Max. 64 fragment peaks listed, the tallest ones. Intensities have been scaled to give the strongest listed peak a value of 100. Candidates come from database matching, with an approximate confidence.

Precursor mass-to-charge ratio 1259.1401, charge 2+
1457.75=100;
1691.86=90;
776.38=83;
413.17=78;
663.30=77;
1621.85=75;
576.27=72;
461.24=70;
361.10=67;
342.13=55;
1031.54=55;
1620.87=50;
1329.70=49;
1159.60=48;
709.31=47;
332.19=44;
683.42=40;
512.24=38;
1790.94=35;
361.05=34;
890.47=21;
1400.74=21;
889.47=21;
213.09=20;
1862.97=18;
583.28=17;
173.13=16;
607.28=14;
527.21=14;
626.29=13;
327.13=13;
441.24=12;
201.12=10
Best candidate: SINPDEAVAYGAAVQAAILSN[Deamidated]EGGAK 0.99
Matched intensity: 76%; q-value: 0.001; Neutral mass: 2516.266 Da
Ion assignments: 332.19 is y4, 461.24 is y5, 576.27 is y6, 663.30 is y7, 776.38 is y8, 889.47 is y9, 1031.54 is y11, 1159.60 is y12, 1329.70 is y14, 1400.74 is y15, 1457.75 is y16, 1691.86 is y18, 1790.94 is y19, 201.12 is b2, 709.31 is b7-H2O, 173.13 is a2, 213.09 is internal PD, 327.13 is internal NPD, 342.13 is internal PDE, 413.17 is internal PDEA, 512.24 is internal PDEAV, 583.28 is internal PDEAVA, 890.47 is y9 isotope

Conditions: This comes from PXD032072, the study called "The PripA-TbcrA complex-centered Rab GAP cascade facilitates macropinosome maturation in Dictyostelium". Biological source: Dictyostelium discoideum. The study identifies the PripA-TbcrA complex acting as a Rab GAP cascade during macropinosome maturation in Dictyostelium. Proteins bound to PripA-GFP were pulled down with anti-GFP beads, separated by SDS-PAGE, and each lane was cut into three slices for LC-MS/MS. Cleavage enzyme: trypsin. The spectra come from Q Exactive, and fragmentation was by HCD.